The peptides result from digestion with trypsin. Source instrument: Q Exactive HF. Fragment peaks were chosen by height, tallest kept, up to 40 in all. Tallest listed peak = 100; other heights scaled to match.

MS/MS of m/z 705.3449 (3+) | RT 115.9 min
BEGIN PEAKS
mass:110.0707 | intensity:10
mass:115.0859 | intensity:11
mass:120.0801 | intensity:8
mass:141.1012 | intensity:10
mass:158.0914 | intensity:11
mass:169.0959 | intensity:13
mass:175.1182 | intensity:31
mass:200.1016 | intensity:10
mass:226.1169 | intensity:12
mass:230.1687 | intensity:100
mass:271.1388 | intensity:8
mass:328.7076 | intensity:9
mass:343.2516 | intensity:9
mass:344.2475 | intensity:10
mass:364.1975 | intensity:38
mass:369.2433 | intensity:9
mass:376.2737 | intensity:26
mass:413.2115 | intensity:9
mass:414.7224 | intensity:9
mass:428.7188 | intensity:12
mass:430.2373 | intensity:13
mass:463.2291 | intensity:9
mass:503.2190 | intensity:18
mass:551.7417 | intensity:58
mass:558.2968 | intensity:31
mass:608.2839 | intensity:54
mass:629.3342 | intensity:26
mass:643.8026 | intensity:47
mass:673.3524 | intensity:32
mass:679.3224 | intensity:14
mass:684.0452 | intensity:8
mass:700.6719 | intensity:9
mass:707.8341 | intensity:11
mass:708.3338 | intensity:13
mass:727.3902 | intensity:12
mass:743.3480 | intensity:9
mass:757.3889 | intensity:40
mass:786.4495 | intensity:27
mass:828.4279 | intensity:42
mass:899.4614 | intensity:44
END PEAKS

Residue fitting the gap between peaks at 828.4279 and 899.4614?
They sit 71.0335 apart, and that matches alanine (A) (residue mass 71.0371).

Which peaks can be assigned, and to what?
141.1012 (int AP-CO); 158.0914 (y1-NH3); 169.0959 (int AP); 175.1182 (y1); 200.1016 (int AAG); 226.1169 (int GAP); 230.1687 (cleaved tag); 271.1388 (y6-NH3++); 364.1975 (b4++); 413.2115 (y4-NH3); 414.7224 (y10++); 428.7188 (b5++); 430.2373 (y4); 503.2190 (b6++); 551.7417 (b7++); 558.2968 (y6); 608.2839 (b8++); 629.3342 (y7); 643.8026 (b9++); 679.3224 (b10++); 707.8341 (b11++); 708.3338 (b11++ iso1); 727.3902 (b4); 743.3480 (b12++); 757.3889 (y9); 828.4279 (y10); 899.4614 (y11)

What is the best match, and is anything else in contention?
[TMT6plex]-RPEDEC[Methylthio]PIAAGAAGAPASR (99%)

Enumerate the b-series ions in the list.
b4, b5, b6, b7, b8, b9, b10, b11 and b12.

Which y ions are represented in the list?
y1, y4, y6, y7, y9, y10 and y11.

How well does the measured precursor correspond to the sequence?
m/z calculated: 705.3489. Resulting error: -5.6 ppm.